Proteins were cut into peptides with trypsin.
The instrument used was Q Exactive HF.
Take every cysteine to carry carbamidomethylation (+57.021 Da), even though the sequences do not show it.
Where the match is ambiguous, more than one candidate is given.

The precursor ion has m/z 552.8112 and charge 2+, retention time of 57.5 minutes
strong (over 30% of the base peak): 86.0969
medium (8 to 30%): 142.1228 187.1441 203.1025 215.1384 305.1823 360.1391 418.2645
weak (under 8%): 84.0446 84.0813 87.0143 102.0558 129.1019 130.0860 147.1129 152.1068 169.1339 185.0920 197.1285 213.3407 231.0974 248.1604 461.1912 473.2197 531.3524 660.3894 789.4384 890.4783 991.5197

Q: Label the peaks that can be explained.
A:
m/z 147.1129: y1
m/z 248.1604: y2
m/z 305.1823: y3
m/z 418.2645: y4
m/z 531.3524: y5
m/z 660.3894: y6
m/z 789.4384: y7
m/z 890.4783: y8
m/z 991.5197: y9
m/z 215.1384: b2
m/z 129.1019: y1-H2O
m/z 130.0860: y1-NH3
m/z 197.1285: b2-H2O
m/z 187.1441: a2
m/z 185.0920: internal TT-H2O
m/z 203.1025: internal TT
m/z 231.0974: internal TE
m/z 360.1391: internal TEE
m/z 473.2197: internal TEEI
m/z 84.0446: E-H2O immonium
m/z 84.0813: K-NH3 immonium
m/z 86.0969: L/I immonium
m/z 102.0558: E immonium

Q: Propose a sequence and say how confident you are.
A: ITTEEILGTK
Assignment confidence: 99%
Other contenders: none in contention

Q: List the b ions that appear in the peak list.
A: b2.

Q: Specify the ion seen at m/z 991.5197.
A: Ion: y9. m/z: 991.5197. Corresponds to the last 9 residues (TTEEILGTK), charge 1+.

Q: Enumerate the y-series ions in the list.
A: y1, y2, y3, y4, y5, y6, y7, y8 and y9.

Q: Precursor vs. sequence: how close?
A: Against the calculated m/z of 552.8110, the error is +0.4 ppm.